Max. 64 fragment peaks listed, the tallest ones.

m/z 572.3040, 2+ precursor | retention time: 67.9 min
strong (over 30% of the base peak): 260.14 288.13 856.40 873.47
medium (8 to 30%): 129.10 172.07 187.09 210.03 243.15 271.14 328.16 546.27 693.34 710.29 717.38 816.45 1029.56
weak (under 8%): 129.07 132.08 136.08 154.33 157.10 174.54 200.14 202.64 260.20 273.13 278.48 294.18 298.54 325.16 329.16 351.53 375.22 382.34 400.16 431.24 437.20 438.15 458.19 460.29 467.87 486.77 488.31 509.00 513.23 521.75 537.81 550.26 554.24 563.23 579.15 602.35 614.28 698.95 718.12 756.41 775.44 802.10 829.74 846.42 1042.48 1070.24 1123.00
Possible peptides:
- QGLENQVDIK	strong, 90%
Molecular formula: C48H82N14O18; Calculated monoisotopic mass: 1142.5932 Da; Share of listed intensity explained: 4%; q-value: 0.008; Taxon: Dehalococcoides mccartyi; Precursor neutral mass: 1142.593 Da; Order taken from the database: Q1-N5, Q6-V7, I9-K10
Peak annotations: 129.10 (y1-H2O), 375.22 (y3), 260.20 (y2), 602.35 (y5)
Likely co-fragmented peptide: TWYFDHFK, 2+, precursor 572.27. Ions: 288.13 (b2), 294.18 (y2), 431.24 (y3), 546.27 (y4), 693.34 (y5), 856.40 (y6), 1042.48 (y7)

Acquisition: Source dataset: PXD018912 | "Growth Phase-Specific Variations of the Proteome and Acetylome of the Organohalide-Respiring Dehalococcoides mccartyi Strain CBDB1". The sample was prepared from Dehalococcoides mccartyi CBDB1. Conditions of this sample: strain: CBDB1; material: cells; medium: carbonate-buffered synthetic medium with acetate, hydrogen and 1,2,3-trichlorobenzene. Protease used: trypsin.